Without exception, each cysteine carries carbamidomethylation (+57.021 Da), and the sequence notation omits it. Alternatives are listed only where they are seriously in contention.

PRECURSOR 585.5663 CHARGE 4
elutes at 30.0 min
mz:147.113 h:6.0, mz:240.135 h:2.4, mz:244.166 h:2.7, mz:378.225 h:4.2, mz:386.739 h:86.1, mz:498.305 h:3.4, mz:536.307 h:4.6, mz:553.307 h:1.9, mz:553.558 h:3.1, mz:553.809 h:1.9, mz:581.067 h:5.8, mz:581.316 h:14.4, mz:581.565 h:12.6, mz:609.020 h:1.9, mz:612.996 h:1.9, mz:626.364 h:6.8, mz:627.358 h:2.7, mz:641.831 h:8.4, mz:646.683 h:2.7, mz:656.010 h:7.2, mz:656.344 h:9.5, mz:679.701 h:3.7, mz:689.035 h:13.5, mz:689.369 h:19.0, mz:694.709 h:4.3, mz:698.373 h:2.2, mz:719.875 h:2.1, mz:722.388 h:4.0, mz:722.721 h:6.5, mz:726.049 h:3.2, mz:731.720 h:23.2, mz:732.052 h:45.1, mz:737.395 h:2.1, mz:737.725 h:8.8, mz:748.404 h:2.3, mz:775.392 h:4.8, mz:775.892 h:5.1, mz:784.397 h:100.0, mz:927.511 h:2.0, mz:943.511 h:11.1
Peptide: EQQERLREAAALGDIREVQK
Match confidence: 0.99
Mods: none | Chemical formula: C97H167N33O34 | Backbone bonds with an ion: 10 of 19 | Order not shown by the fragments: Q2-E4, R5-L6, R7-A11, G13-D14, I15-R16
Labelled peaks:
y1	147.113
y6++	386.739
y16+++	609.020
y19++++	553.307
b6	784.397
b11++	641.831
b12++	698.373
b16+++	612.996
b17+++	656.010
b18+++	689.035
b19+++	731.720
y6-NH3++	378.225
b12-H2O++	689.369
b14-H2O++	775.392
precursor-H2O++++	581.067
precursor-NH3++++	581.316
internal IREV	498.305
y19++++ iso1	553.558
y19++++ iso2	553.809
precursor-NH3++++ iso1	581.565
b17+++ iso1	656.344
b19+++ iso1	732.052
b14-H2O++ iso1	775.892

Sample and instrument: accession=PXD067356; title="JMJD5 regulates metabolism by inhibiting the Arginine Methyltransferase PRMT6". Species listed for the study: Homo sapiens and Mus musculus. Recorded for this sample: genotype: JMJD5 catalytically dead mutant. Digestion protease: trypsin. Setup: Orbitrap Fusion Lumos, HCD.